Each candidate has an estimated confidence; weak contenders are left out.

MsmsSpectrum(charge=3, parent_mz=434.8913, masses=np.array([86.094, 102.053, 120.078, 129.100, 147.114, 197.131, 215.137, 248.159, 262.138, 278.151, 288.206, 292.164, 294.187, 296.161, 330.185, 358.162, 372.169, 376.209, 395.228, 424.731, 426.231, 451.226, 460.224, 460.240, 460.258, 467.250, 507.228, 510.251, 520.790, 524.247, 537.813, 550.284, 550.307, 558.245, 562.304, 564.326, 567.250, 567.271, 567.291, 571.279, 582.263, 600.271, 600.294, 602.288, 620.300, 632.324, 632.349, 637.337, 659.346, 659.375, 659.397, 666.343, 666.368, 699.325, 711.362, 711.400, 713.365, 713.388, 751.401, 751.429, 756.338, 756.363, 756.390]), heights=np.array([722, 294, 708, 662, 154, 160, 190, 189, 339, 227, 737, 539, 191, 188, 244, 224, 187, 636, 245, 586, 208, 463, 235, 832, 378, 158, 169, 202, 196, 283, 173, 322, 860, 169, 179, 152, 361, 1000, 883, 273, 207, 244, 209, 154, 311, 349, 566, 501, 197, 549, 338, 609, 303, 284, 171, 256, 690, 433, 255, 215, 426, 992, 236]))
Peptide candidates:
- NNPPTLVGDFTK (99%)
Modified residues: none
Molecular formula: C58H91N15O19
Precursor error: -7.3 ppm
Intensity explained: 24%
Bond coverage: 7 of 11
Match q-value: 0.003
Neutral mass: 1301.652 Da
Residues whose order the peaks leave open: N1-T5
Labelled peaks: 86.094 = immonium L/I, 120.078 = immonium F, 147.114 = y1, 248.159 = y2, 278.151 = int. PPT-H2O, 296.161 = int. PPT, 395.228 = y3, 507.228 = b5-NH3, 510.251 = y4, 524.247 = b5, 567.271 = y5, 620.300 = b6-NH3, 637.337 = b6, 666.343 = y6

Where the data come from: Organism: Homo sapiens. Shotgun proteome profiling of a human induced pluripotent stem cell line using a long monolithic silica C18 column without prefractionation. Replicate injections were measured to build a protein database; no experimental comparison is designed. Sample conditions: material: induced pluripotent stem cells; strain: 32R1-P32. The proteins underwent trypsin digestion. Instrument: TripleTOF 5600.